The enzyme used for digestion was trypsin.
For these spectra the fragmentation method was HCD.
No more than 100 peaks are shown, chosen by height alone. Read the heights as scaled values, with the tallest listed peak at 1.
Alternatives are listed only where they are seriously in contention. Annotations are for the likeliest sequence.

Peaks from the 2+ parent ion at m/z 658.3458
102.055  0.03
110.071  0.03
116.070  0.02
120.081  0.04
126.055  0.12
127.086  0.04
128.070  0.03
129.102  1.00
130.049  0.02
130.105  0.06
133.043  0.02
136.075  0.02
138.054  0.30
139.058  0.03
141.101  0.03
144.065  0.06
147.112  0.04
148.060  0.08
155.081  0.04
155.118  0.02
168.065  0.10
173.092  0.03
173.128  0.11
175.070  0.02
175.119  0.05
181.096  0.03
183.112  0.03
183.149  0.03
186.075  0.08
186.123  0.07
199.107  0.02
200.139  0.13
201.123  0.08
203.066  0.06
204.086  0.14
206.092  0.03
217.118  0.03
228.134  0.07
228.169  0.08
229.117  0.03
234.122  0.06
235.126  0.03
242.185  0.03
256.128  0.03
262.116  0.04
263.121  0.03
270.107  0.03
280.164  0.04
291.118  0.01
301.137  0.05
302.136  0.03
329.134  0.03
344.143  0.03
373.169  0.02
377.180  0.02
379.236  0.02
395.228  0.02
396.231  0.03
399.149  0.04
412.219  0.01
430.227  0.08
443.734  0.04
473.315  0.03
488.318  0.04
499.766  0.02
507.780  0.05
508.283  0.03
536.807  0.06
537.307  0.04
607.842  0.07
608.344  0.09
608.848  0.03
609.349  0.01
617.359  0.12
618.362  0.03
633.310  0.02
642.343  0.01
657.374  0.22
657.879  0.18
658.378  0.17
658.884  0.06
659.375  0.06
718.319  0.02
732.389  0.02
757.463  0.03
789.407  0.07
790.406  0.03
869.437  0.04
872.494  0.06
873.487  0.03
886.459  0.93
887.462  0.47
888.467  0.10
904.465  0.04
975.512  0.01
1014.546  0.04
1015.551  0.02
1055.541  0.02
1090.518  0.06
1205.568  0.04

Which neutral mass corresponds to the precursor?
Applying (m/z − 1.00728) × 2 yields 1314.677 Da.

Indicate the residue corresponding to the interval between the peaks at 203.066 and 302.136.
Difference 99.070, in line with valine (V) (residue mass 99.068).

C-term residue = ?
The residue is arginine (R).

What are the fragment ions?
  175.119 y1 +R
  488.318 y4 +LTV
  617.359 y5 +E
  732.389 y6 +D
  789.407 y7 +G
  886.459 y8 +P
  443.734 y8^2
  1014.546 y9 +K
  507.780 y9^2
  203.066 b2 +SD
  302.136 b3 +V
  430.227 b4 +K
  869.437 y8-17
  412.219 b4-18
  175.070 a2
  270.107 int(PGD)
  399.149 int(PGDE)
  102.055 immonium E
  508.283 y9^2 isotope
  618.362 y5 isotope
  790.406 y7 isotope
  887.462 y8 isotope
  888.467 y8 2nd isotope
  1015.551 y9 isotope

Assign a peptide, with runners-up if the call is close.
SDVKPGDELTVR
Probability correct: 99%

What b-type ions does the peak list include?
b2, b3 and b4.

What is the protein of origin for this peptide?
RQC P-site tRNA stabilizing factor (rqcP, P37557), residues 39 to 50.